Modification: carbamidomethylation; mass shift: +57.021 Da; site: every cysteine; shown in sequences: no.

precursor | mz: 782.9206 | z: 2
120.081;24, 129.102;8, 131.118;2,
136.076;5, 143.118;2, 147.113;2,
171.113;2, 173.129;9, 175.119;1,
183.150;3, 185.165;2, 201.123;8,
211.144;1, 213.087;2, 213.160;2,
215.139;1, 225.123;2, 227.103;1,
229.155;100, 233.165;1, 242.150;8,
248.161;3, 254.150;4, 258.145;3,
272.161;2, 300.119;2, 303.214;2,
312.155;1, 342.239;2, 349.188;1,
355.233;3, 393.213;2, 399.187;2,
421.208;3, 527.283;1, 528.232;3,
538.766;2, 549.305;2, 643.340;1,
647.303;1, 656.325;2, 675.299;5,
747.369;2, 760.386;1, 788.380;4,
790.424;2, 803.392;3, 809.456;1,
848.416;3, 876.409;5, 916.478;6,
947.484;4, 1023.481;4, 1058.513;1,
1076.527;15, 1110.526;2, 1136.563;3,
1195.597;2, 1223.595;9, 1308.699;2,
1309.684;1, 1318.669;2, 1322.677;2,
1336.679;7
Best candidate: TVGYKPSDVEFIPL
Posterior probability: 99%
Modified residues: none | Mass error: +5.2 ppm | Matched intensity: 69% | Backbone bonds with an ion: 9 of 13 | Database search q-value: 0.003 | Protein: Elongation factor 1-alpha (tuf, O27132) | Protein's organism: Methanothermobacter thermautotrophicus | Termini: one end was not made by the enzyme
Fragment matches: 120.081 is Imm-F; 136.076 is Imm-Y; 173.129 is a2; 201.123 is b2; 211.144 is y2-H2O; 229.155 is y2; 258.145 is b3; 300.119 is PSD internal; 342.239 is y3; 349.188 is GYK internal; 393.213 is a4; 399.187 is PSDV internal; 421.208 is b4; 528.232 is PSDVE internal; 538.766 is b10++; 549.305 is b5; 675.299 is PSDVEF internal; 848.416 is b8; 947.484 is b9; 1058.513 is b10-H2O; 1076.527 is b10; 1195.597 is a11; 1223.595 is b11; 1318.669 is b12-H2O; 1336.679 is b12

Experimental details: The sample: organism: SEM1b microbial consortium (Ruminiclostridium thermocellum, Coprothermobacter proteolyticus, Methanothermobacter thermautotrophicus and others); material: cells from culture; medium: spruce cellulose medium; time: 38 h. Protease for the digest: trypsin. Note that the data were acquired on Q Exactive with HCD fragmentation.